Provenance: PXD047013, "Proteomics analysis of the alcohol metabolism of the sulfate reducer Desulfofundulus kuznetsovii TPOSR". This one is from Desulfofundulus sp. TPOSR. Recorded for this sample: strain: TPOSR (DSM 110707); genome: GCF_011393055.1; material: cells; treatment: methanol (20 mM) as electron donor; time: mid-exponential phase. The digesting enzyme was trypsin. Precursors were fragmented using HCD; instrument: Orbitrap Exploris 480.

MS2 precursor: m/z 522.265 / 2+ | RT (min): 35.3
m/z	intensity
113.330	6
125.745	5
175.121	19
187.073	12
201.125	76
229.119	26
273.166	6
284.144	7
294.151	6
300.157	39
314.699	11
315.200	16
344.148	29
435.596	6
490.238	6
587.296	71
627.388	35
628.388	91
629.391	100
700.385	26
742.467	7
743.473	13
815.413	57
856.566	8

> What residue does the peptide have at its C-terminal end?
Arginine, symbol R.

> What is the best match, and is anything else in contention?
DIDLPWER
Estimated probability: 99%

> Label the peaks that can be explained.
175.121	y(1)
490.238	y(3)
587.296	y(4)
294.151	y(4)^2
700.385	y(5)
815.413	y(6)
229.119	b(2)
344.148	b(3)
201.125	a(2)